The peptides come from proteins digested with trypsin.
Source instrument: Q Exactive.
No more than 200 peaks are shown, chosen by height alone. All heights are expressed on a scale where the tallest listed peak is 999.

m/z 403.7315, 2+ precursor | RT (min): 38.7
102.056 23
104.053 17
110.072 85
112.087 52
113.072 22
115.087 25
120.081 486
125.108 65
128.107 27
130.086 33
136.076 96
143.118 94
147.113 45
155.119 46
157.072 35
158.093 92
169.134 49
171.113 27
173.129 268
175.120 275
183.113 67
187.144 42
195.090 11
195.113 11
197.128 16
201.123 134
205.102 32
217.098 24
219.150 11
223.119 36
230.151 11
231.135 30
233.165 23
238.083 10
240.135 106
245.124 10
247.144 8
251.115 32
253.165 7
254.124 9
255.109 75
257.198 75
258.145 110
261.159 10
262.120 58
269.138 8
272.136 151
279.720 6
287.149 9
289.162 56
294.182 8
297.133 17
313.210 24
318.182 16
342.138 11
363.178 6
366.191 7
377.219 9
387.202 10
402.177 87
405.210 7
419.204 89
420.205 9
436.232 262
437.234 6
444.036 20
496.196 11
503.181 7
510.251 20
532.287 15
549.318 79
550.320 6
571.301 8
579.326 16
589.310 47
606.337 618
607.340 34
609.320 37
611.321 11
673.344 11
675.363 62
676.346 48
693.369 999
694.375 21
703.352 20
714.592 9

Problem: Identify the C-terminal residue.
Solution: R (arginine).

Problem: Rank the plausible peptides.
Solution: LSGLFNR
Confidence: 99%

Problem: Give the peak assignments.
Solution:
112.087,R-17 immonium
120.081,F immonium
143.118,int GL-28
158.093,y1-17
171.113,int GL
173.129,a2
175.120,y1
183.113,b2-18
201.123,b2
230.151,a3
233.165,int LF-28
240.135,b3-18
258.145,b3
261.159,int LF
262.120,int FN
272.136,y2-17
289.162,y2
318.182,int GLF
419.204,y3-17
420.205,y3-17 M+1
436.232,y3
437.234,y3 M+1
532.287,y4-17
549.318,y4
550.320,y4 M+1
589.310,y5-17
606.337,y5
607.340,y5 M+1
675.363,y6-18
676.346,y6-17
693.369,y6
694.375,y6 M+1

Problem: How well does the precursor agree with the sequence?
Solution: Calculated m/z: 403.7296; error: +4.7 ppm.

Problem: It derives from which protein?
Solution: diguanylate cyclase (HMPREF9195_00688, A0AA87TFC7, Treponema medium), residues 185 to 191.

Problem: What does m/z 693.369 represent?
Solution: What appears at m/z 693.369 is y6, namely the last 6 residues (SGLFNR), charge 1+.

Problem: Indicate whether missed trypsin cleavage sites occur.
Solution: No missed sites.